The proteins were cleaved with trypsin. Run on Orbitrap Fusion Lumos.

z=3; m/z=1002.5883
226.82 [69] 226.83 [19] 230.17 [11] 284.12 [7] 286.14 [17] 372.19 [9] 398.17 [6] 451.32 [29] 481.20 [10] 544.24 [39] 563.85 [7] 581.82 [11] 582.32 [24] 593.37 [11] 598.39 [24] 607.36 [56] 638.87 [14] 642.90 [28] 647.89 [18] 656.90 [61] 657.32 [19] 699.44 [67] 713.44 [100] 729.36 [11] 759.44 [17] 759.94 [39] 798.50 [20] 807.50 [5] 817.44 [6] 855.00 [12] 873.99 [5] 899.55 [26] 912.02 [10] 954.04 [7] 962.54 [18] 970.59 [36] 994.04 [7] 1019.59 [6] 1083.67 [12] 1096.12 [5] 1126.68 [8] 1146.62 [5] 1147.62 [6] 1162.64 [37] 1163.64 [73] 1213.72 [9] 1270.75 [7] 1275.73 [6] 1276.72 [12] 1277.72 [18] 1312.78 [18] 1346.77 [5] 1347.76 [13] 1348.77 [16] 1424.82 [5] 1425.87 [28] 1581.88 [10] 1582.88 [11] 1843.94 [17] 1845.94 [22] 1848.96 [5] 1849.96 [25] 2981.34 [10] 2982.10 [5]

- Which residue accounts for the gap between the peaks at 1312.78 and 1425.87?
  The gap comes to 113.09. The residue that fits is leucine or isoleucine (L/I), residue mass 113.08.

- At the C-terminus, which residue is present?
  K (lysine).

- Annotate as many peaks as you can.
  - 451.32: y1
- 598.39: y2
- 699.44: y3
- 798.50: y4
- 899.55: y5
- 970.59: y6
- 1083.67: y7
- 1126.68: b5
- 563.85: b5 2+
- 1213.72: b6
- 607.36: b6 2+
- 1312.78: b7
- 656.90: b7 2+
- 1425.87: b8
- 713.44: b8 2+
- 647.89: b7-H2O 2+
- 1096.12: b16-NH3 2+

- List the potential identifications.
  (tmtpro)-FK(tmtpro)GNASVLPANNTLATVTFK(tmtpro), probability 99%

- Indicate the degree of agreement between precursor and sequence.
  The m/z calculates to 1002.5917, so the error is -3.3 ppm.

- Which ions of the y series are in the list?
  y1, y2, y3, y4, y5, y6 and y7.

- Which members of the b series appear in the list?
  b5, b6, b7 and b8.

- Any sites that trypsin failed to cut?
  Yes; the enzyme missed 1, after K2.